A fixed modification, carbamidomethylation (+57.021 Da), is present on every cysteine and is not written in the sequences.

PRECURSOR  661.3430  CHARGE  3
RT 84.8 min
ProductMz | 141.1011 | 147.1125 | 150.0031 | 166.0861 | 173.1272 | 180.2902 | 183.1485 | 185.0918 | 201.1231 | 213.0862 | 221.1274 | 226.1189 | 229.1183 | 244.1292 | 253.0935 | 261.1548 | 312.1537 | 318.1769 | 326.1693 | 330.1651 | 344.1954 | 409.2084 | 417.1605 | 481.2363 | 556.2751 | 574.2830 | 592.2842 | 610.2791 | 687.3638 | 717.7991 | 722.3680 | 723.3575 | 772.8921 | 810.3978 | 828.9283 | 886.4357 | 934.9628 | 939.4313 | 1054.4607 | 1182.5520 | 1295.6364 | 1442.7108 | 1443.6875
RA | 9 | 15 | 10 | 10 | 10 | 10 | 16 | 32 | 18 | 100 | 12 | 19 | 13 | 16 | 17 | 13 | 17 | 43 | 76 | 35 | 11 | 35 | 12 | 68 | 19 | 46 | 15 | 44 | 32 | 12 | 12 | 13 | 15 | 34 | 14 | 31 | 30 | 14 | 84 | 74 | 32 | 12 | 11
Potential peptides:
1) IPDLTFIKDESIEYGNK (0.99)
Modified residues: none; Molecular formula: C90H140N20O30; Theoretical neutral mass: 1981.0044 Da; Precursor error: +1.4 ppm; Intensity explained: 80%; Species: Streptococcus mutans; Neutral mass: 1981.007 Da; Residues the ladder does not order: L4-T5
Ions assigned: 147.11 = y(1), 173.13 = internal SI-CO, 183.15 = a(2), 185.09 = internal PD-CO, 201.12 = internal SI, 213.09 = internal PD, 229.12 = internal DL, 244.13 = y(2)-NH3, 261.15 = y(2), 312.15 = internal DLT-H2O, 318.18 = y(3), 326.17 = b(3), 330.17 = internal DLT, 481.24 = y(4), 574.28 = internal PDLTF, 610.28 = y(5), 687.36 = b(6), 723.36 = y(6), 810.40 = y(7), 828.93 = y(14)++, 886.44 = y(15)++, 934.96 = y(16)++, 939.43 = y(8), 1054.46 = y(9), 1182.55 = y(10), 1295.64 = y(11), 1442.71 = y(12)

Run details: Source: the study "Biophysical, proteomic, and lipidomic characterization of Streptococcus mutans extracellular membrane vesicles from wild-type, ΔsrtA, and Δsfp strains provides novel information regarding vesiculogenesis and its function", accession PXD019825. The sample was sourced from Streptococcus mutans serotype C. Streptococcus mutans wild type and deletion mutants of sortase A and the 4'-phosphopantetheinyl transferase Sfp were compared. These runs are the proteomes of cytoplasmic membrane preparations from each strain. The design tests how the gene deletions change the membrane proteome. Experimental condition: material: cytoplasmic membrane; medium: Terleckyj defined medium; genotype: srtA deletion. Proteins were digested with trypsin. The instrument used was Q Exactive HF.